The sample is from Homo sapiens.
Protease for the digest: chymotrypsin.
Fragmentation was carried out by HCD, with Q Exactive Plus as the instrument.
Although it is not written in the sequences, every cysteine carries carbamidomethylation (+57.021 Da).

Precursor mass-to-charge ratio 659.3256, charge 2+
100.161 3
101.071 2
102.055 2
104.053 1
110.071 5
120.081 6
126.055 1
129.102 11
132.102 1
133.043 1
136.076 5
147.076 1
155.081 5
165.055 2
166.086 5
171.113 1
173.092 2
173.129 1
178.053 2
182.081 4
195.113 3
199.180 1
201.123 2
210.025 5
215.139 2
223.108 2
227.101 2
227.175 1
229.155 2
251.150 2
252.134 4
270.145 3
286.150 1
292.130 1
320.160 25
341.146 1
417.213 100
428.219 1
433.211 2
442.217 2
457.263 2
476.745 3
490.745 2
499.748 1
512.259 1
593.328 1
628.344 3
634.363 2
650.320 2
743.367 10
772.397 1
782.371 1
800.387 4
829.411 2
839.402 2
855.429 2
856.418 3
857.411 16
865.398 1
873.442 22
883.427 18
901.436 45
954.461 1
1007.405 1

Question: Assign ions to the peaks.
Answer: y1 +F 166.086; y2 +G 223.108; y3 +P 320.160; y4 +P 417.213; b2 +ER 286.150; b6 628.344; b7 +D 743.367; b8 +G 800.387; b9 +T 901.436; b10++ +P 499.748; b8-H2O 782.371; b9-H2O 883.427; b9-H2O++ 442.217; b10-H2O++ 490.745; a1 102.055; a8 772.397; a9 873.442; prec-H2O++ 650.320; int(PG) 155.081; int(PP) 195.113; int(LT) 215.139; int(PPG) 252.134; F immonium 120.081

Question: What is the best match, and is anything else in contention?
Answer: ERLTGADGTPPGF (99%)

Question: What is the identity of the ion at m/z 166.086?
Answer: m/z 166.086: y1, the last residue (F), charge 1+.

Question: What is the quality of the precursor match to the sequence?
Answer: Using the theoretical m/z of 659.3253, one obtains an error of +0.4 ppm.